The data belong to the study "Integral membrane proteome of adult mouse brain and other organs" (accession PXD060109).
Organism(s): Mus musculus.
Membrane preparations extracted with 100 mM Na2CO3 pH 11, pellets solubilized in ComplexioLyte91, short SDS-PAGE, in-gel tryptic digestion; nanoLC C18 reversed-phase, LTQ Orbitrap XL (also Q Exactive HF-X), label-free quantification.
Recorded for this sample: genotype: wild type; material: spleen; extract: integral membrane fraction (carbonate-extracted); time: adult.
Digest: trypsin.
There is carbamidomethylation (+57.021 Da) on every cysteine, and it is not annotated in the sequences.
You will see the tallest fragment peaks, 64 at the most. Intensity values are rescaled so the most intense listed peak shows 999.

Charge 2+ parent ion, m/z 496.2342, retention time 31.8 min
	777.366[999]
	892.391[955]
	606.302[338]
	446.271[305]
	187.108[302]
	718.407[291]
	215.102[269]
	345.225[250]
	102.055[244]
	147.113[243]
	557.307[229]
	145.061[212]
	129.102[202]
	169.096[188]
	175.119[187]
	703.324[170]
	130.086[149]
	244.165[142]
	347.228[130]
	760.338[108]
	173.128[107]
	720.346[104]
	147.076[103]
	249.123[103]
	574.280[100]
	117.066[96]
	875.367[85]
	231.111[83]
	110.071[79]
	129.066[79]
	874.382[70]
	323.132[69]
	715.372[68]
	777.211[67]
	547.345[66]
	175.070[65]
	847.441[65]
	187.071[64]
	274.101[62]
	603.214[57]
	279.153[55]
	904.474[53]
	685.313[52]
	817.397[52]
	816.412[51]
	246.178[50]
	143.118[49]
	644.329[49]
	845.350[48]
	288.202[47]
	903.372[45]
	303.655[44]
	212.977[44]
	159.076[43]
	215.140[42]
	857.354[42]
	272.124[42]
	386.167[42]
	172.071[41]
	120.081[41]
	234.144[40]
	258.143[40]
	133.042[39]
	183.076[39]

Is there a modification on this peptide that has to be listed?
No, there is none to report.

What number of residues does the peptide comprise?
Number of residues: 9.

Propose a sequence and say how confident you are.
VDGNCTGLR
Confidence in the match: 0.99

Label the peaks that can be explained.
{"133.04": "immonium C(cam)", "159.08": "int(TG)", "172.07": "int(GN)", "175.12": "y1", "187.11": "a2", "215.10": "b2", "272.12": "b3", "288.20": "y2", "303.66": "y5++", "345.23": "y3", "386.17": "b4", "446.27": "y4", "606.30": "y5", "703.32": "y6-NH3", "720.35": "y6", "760.34": "y7-NH3", "777.37": "y7", "874.38": "y8-H2O", "875.37": "y8-NH3", "892.39": "y8"}

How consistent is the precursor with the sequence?
The expected m/z is 496.2349, making the error -1.4 ppm.

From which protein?
Pancreatic alpha-amylase 2a5 (Amy2a5, P00688), residues 470 to 478 (other genes whose proteins hold it: 2).